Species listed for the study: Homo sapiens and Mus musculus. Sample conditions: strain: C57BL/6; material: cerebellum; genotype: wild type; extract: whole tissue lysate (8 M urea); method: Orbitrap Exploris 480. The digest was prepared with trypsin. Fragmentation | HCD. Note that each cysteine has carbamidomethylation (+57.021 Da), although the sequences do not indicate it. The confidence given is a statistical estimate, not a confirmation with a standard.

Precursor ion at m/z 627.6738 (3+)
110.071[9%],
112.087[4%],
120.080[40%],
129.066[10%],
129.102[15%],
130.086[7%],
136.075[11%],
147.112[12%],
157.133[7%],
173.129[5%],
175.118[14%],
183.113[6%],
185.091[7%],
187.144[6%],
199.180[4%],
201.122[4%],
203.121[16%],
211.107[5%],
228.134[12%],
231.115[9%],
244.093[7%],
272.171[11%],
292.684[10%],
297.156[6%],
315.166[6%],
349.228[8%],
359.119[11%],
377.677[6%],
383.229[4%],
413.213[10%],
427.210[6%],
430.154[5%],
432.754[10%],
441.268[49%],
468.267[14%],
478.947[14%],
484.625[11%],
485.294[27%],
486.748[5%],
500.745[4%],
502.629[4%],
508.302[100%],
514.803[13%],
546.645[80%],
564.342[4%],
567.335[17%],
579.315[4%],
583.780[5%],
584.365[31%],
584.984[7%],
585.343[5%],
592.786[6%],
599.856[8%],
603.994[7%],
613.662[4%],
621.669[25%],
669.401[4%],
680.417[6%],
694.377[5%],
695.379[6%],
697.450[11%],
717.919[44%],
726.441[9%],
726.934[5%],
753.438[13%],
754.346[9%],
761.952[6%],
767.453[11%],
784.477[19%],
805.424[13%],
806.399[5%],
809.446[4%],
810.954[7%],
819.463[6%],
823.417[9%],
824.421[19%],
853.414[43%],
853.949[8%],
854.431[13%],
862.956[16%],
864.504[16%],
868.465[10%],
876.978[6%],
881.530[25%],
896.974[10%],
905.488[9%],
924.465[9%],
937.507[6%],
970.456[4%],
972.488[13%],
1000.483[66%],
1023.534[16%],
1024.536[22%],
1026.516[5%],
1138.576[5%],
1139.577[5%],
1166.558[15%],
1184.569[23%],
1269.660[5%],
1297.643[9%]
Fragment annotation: y1 = 175.118, y2 = 272.171, y4 = 485.294, y5 = 584.365, y5²⁺ = 292.684, y6 = 697.450, y6²⁺ = 349.228, y7 = 784.477, y8 = 881.530, y8²⁺ = 441.268, y9²⁺ = 514.803, y10²⁺ = 564.342, y11²⁺ = 599.856, y14²⁺ = 761.952, y15²⁺ = 819.463, y15³⁺ = 546.645, y16²⁺ = 876.978, y16³⁺ = 584.984, y17²⁺ = 905.488, y17³⁺ = 603.994, b2 = 129.066, b3 = 244.093, b4 = 359.119, b5 = 430.154, b8 = 754.346, b8²⁺ = 377.677, b9 = 853.414, b9²⁺ = 427.210, b10 = 1000.483, b10²⁺ = 500.745, b12 = 1184.569, b12²⁺ = 592.786, b13 = 1297.643, b16²⁺ = 805.424, b17²⁺ = 853.949, y4-NH3 = 468.267, y5-NH3 = 567.335, y6-NH3 = 680.417, y7-NH3 = 767.453, y8-NH3 = 864.504, y8-NH3²⁺ = 432.754, y13-NH3²⁺ = 717.919, y14-NH3²⁺ = 753.438, y15-NH3²⁺ = 810.954, y16-NH3²⁺ = 868.465, y17-NH3²⁺ = 896.974, b12-H2O = 1166.558, b12-H2O²⁺ = 583.780, a10 = 972.488, a13 = 1269.660, prec-H2O³⁺ = 621.669, SI-CO internal = 173.129, SI-H2O internal = 183.113, PS internal = 185.091, SI internal = 201.122, imm. R-NH3 = 112.087, imm. F = 120.080
Top candidate: AGDDAPRAVFPSIVGRPR
Reliability: very strong
Modified residues: none; Calculated mass: 1880.0017 Da; Precursor mass error: -1.1 ppm; Explained intensity: 66%; Precursor neutral mass: 1880.000 Da; Termini: one end was not made by the enzyme